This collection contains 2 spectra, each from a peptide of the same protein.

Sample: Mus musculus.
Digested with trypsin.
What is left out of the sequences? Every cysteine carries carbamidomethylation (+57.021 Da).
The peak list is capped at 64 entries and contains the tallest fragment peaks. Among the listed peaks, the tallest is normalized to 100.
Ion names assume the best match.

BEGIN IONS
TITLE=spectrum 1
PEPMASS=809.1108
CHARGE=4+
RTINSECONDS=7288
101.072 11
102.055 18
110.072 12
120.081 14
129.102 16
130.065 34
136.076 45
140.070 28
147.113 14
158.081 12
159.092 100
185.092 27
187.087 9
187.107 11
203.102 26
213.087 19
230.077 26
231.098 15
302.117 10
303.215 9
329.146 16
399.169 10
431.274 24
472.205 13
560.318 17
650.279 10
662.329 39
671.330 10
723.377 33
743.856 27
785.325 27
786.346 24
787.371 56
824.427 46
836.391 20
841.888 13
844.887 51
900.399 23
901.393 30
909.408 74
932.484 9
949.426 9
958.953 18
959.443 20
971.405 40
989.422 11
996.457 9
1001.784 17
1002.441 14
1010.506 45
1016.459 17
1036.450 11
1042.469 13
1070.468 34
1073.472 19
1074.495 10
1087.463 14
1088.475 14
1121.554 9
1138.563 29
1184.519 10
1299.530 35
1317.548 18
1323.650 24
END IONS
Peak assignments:
- 101.072: imm(Q)
- 102.055: a1
- 129.102: y1-18
- 136.076: imm(Y)
- 147.113: y1
- 159.092: imm(W)
- 203.102: a2
- 213.087: b2-18
- 230.077: int ND
- 231.098: b2
- 303.215: y2
- 329.146: int VND
- 399.169: b3-18
- 431.274: y3
- 560.318: y4
- 650.279: b10-18^2
- 662.329: y10^2
- 723.377: y5
- 743.856: y11^2
- 785.325: b6-18
- 787.371: y12^2
- 824.427: y6
- 844.887: y13^2
- 900.399: y14-18^2
- 909.408: y14^2
- 958.953: y15^2
- 971.405: b7-18
- 989.422: b7
- 1001.784: y23^3
- 1010.506: y7
- 1016.459: y16^2
- 1070.468: b8-18
- 1073.472: y17^2
- 1088.475: b8
- 1121.554: y8-17
- 1138.563: y8
- 1184.519: b9-18
- 1299.530: b10-18
- 1317.548: b10
- 1323.650: y10
Best hit: ETWDDRWVNDVEDSYGQQWTYEQRK
Estimated probability: 99%

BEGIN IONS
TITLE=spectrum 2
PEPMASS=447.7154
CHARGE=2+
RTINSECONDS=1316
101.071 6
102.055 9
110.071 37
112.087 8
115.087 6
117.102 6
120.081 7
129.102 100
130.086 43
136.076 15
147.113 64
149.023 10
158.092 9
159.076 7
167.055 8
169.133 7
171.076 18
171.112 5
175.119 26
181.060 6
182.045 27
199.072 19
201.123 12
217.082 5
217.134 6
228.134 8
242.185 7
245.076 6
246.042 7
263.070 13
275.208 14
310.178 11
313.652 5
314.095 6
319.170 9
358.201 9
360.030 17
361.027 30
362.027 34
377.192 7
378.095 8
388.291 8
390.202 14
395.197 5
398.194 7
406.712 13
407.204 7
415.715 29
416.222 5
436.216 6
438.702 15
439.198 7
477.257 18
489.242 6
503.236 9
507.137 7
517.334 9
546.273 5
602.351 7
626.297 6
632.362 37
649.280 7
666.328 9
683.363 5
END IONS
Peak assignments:
- 102.055: imm(E)
- 129.102: y1-18
- 130.086: y1-17
- 147.113: y1
- 199.072: b2-64
- 263.070: b2
- 275.208: y2
- 358.201: y6-64^2
- 378.095: b3
- 388.291: y3
- 390.202: y6^2
- 415.715: precursor-64^2
- 439.198: precursor-17^2
- 507.137: b4
- 517.334: y4
- 632.362: y5
Best hit: DM[+15.9949]DELKK
Estimated probability: 99%

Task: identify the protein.
Sodium/potassium-transporting ATPase subunit alpha-1 (Atp1a1, Q8VDN2).

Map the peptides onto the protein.
DMDELKK (31-37), ETWDDRWVNDVEDSYGQQWTYEQRK (888-912).

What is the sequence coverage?
Together they cover 32 out of 1023 residues (3%).